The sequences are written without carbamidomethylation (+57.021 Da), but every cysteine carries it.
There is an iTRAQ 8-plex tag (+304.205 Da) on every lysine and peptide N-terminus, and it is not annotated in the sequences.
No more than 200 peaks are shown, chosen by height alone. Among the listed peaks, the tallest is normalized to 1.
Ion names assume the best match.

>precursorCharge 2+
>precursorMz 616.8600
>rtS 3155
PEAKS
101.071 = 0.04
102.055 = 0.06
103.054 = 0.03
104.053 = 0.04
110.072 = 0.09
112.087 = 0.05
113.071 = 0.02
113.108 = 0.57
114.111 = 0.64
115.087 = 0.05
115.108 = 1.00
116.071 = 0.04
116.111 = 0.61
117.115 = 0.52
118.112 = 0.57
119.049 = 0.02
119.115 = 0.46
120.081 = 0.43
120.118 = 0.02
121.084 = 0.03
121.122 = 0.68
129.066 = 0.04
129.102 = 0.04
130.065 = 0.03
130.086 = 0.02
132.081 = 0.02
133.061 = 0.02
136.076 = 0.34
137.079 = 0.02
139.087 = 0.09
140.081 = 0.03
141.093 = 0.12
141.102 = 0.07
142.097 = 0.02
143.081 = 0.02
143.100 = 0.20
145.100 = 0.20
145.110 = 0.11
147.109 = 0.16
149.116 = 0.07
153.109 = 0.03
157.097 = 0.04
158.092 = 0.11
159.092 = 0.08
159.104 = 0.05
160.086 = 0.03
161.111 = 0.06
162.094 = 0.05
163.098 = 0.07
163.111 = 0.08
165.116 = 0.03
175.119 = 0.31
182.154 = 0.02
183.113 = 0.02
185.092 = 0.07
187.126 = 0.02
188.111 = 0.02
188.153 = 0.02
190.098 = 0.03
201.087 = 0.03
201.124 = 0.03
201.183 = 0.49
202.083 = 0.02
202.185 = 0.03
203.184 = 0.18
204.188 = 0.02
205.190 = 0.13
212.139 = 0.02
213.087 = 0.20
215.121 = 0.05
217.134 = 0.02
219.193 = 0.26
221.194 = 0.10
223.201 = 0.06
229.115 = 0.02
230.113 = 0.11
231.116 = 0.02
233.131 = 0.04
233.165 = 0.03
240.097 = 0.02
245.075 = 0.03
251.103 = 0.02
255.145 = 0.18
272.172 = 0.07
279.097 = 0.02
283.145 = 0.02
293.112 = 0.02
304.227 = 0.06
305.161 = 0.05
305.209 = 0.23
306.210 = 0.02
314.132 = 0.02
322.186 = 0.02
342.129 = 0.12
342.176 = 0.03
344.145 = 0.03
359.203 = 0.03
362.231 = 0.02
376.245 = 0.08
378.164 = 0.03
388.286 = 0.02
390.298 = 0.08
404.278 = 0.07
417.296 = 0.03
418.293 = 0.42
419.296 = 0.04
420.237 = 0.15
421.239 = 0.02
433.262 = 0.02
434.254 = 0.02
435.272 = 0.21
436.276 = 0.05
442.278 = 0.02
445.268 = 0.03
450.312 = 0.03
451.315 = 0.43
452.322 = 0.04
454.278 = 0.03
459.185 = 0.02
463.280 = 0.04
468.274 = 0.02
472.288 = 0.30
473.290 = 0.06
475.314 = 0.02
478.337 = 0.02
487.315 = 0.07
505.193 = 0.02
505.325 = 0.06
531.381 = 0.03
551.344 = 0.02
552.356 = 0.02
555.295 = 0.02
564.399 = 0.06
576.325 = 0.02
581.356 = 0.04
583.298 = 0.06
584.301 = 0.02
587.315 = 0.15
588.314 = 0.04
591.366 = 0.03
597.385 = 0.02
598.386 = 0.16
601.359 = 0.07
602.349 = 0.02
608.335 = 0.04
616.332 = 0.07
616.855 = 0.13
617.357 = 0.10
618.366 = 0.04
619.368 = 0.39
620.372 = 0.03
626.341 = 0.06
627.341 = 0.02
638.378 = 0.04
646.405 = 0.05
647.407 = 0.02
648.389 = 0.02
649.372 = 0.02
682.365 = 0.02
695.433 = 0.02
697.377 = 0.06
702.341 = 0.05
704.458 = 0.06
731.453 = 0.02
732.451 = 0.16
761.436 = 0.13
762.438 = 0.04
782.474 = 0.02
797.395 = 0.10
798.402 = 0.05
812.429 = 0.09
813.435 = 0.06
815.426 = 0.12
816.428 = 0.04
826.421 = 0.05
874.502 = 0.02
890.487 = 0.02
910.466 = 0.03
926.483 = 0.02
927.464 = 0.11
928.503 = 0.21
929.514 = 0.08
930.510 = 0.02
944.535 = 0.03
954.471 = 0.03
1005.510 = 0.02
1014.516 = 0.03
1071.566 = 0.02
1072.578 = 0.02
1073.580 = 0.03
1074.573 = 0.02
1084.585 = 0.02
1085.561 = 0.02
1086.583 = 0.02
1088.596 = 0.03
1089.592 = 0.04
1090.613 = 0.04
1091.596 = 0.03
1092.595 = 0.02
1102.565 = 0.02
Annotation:
y1	175.119
y2	272.172
y3	359.203
y4	472.288
y5	587.315
y6	702.341
y7	815.426
b1	418.293
b2	531.381
b3	646.405
b4	761.436
y1-NH3	158.092
y2-NH3	255.145
y3-NH3	342.176
y4-H2O	454.278
a1	390.298
internal-LDD	344.145
immonium R-NH3	112.087
reporter	113.108
reporter	114.111
reporter	115.108
reporter	116.111
reporter	117.115
reporter	118.112
reporter	119.115
reporter	120.118
reporter	121.122
b1 isotope	419.296
y4 isotope	473.290
y5 isotope	588.314
b3 isotope	647.407
b4 isotope	762.438
y7 isotope	816.428
Best hit: ILDDLSPR - near certain, 99%
Modifications: only the fixed ones
Chemical formula: C47[13C]7H93N14[15N]O17
Monoisotopic mass: 1231.7079 Da
Precursor error: -2.0 ppm
Bonds covered: 7 of 7
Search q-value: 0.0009
From protein: Inter-alpha-trypsin inhibitor heavy chain H4 (ITIH4, Q14624)
Observed mass: 1231.705 Da

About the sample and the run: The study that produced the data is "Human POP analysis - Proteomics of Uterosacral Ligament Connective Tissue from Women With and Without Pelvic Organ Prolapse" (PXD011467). The biological material was derived from Homo sapiens. Tissue ground in liquid nitrogen, extracted in SDS/DTT/Tris buffer at 95 °C with sonication, tryptic digestion, iTRAQ labelling, LC-MS/MS on a Q Exactive. Proteolysis was carried out with trypsin. Instrument of acquisition: Q Exactive.